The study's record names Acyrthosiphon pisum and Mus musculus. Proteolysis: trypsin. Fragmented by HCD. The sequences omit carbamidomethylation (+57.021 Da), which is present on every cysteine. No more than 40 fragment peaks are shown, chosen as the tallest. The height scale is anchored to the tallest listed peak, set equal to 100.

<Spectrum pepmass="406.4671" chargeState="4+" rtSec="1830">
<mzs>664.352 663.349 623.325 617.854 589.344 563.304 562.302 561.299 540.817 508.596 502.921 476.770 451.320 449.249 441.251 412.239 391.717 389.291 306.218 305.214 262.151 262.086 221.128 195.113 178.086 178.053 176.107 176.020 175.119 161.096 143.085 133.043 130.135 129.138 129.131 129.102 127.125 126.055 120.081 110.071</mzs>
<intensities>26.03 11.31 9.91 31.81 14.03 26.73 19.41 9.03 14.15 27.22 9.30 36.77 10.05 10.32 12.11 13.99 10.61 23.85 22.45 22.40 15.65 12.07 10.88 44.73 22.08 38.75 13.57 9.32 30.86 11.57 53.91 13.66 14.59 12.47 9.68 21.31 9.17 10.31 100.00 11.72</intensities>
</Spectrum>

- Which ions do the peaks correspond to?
  y(9)²⁺ (476.770), y(12)²⁺ (617.854), y(1) (175.119), y(14)³⁺ (508.596), y(10)²⁺ (540.817), y(11)²⁺ (589.344), y(12)³⁺ (412.239), immonium C(cam) (133.043), y(8)²⁺ (441.251), y(7)²⁺ (391.717), y(5)-NH3 (623.325)

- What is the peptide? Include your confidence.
    VCEGPKAVAAPRPDR	high, 99%

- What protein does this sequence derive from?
  Cold shock domain-containing protein E1 (Csde1, Q91W50, Mus musculus), residues 738 to 752.

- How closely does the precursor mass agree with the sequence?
  With a calculated m/z of 406.4662, the error comes to +2.1 ppm.